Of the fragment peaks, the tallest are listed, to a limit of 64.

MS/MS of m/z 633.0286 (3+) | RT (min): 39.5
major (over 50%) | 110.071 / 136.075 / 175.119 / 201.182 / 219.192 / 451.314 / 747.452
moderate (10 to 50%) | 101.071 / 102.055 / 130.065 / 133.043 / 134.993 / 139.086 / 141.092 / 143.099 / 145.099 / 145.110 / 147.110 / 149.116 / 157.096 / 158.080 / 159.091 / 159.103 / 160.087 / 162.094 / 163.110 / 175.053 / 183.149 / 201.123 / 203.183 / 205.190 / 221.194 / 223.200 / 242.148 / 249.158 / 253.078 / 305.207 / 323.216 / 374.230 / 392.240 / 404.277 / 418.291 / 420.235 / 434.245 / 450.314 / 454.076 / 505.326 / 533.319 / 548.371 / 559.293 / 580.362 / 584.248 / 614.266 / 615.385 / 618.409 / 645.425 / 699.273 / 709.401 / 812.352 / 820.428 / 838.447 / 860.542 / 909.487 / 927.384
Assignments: y1 +K(itraq8) 451.314, y2 +E 580.362, y3 +E 709.401, y4 +E 838.447, y5 +A 909.487, b1 +(itraq8)-S 392.240, b2 +L 505.326, b3 +L 618.409, b4 +E 747.452, b5 +I 860.542, y4-H2O 820.428, imm. Q 101.071, imm. E 102.055
Possible peptides:
- (itraq8)-SLLEIQAEEEK(itraq8), probability 0.99
Elemental formula: C69[13C]14H141N19[15N]2O28
Precursor mass error: -1.3 ppm
Explained intensity: 21%
Cleavages seen: 10 of 10
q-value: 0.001
Neutral mass: 1896.064 Da
Residues the ladder does not order: none

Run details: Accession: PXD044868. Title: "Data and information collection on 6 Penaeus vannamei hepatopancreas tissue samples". Sampled organism(s): Penaeus vannamei. Recorded for this sample: material: hepatopancreas; treatment: white spot syndrome virus infection; time: 12 h post infection. The peptides come from proteins digested with trypsin. What were the spectra measured on? Q Exactive HF.